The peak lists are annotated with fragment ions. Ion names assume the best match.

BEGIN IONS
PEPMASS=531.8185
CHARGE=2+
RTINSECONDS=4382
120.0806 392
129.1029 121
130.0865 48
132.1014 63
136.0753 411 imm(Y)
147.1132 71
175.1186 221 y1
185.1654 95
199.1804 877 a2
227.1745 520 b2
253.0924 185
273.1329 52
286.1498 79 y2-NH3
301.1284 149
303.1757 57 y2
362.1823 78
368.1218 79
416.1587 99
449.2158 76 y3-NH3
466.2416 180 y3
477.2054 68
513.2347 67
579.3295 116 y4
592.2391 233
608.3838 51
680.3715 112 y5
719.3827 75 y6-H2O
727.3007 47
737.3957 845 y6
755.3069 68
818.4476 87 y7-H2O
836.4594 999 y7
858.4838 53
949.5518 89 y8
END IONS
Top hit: LLVGTLYQR (confidence 99%)
PTMs: none; Intensity explained: 70%; Bonds covered: 8 of 8; Precursor neutral mass: 1061.622 Da

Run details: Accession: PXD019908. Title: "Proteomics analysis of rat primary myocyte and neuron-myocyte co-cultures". Sample source (organism): Rattus norvegicus. The sample: material: neonatal cardiomyocyte and sympathetic neuron co-culture cells; treatment: co-culture with sympathetic stellate neurons. The sample was digested using trypsin. Acquisition instrument: Q Exactive.